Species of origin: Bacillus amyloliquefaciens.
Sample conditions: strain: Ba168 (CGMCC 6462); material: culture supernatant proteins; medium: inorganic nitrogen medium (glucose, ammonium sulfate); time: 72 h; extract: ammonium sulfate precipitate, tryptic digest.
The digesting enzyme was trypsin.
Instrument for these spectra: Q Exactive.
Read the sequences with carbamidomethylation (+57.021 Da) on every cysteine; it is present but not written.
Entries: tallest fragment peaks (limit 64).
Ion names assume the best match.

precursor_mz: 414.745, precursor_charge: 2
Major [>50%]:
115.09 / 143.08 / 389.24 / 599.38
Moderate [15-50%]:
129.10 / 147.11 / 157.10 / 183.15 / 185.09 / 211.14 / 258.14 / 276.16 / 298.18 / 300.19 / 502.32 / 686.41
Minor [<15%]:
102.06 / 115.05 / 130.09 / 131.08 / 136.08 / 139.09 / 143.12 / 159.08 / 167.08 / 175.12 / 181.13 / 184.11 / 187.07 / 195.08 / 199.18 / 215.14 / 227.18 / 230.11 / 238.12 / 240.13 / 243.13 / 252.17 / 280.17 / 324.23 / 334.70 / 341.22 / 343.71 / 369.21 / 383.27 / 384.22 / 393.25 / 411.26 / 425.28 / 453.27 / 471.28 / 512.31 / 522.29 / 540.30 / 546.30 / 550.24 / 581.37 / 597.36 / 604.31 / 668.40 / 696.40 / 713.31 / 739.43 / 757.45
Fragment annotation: 147.11 y1 +K, 276.16 y2 +E, 389.24 y3 +I, 502.32 y4 +I, 599.38 y5 +P, 300.19 y5(2+), 686.41 y6 +S, 343.71 y6(2+), 757.45 y7 +A, 143.08 b2 +AA, 230.11 b3 +S, 129.10 y1-H2O, 130.09 y1-NH3, 258.14 y2-H2O, 581.37 y5-H2O, 668.40 y6-H2O, 334.70 y6-H2O(2+), 739.43 y7-H2O, 115.09 a2, 131.08 internal-AS-CO, 157.10 internal-SP-CO, 159.08 internal-AS, 167.08 internal-SP-H2O, 183.15 internal-PI-CO, 185.09 internal-SP, 199.18 internal-II-CO, 211.14 internal-PI, 215.14 internal-IE-CO, 227.18 internal-II, 243.13 internal-IE, 280.17 internal-SPI-H2O, 298.18 internal-SPI, 324.23 internal-PII, 369.21 internal-ASPI, 411.26 internal-SPII, 453.27 internal-PIIE, 102.06 imm E
What it could be:
#1 AASPIIEK | 99%
Monoisotopic mass: 827.4753 Da | Intensity explained: 91% | Measured neutral mass: 827.475 Da | Residues whose order the peaks leave open: none